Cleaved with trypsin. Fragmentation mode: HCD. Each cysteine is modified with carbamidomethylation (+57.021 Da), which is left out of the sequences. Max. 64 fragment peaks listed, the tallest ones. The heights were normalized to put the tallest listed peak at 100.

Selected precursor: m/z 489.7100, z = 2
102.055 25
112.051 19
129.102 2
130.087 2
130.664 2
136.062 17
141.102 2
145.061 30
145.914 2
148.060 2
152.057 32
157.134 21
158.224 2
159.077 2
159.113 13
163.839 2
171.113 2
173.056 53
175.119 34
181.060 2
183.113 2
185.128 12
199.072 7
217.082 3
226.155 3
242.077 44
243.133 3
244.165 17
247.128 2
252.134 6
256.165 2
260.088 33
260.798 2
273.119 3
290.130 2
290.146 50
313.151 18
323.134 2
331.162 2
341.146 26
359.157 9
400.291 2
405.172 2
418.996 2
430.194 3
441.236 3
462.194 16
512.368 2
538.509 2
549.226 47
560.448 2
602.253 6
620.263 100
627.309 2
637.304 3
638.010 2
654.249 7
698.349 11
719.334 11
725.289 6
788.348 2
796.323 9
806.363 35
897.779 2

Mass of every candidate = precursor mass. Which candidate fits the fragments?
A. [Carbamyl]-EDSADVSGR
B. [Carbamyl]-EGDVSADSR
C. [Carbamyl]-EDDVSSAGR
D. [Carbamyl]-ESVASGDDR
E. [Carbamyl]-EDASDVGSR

[Carbamyl]-ESVASGDDR, listed as D. Looking at matched b and y ions, we get 3 for A, 4 for B, 3 for C, 12 for D and 3 for E.

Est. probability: 99%
Ions assigned:
m/z 102.055: immonium E
m/z 145.061: a1+
m/z 159.077: int(AS)
m/z 171.113: int(VA)
m/z 173.056: b1+
m/z 175.119: y1+
m/z 242.077: b2-H2O+
m/z 260.088: b2+
m/z 273.119: y2-NH3+
m/z 290.146: y2+
m/z 331.162: a3+
m/z 341.146: b3-H2O+
m/z 359.157: b3+
m/z 405.172: y3+
m/z 430.194: b4+
m/z 462.194: y4+
m/z 549.226: y5+
m/z 602.253: y6-H2O+
m/z 620.263: y6+
m/z 719.334: y7+
m/z 788.348: y8-H2O+
m/z 806.363: y8+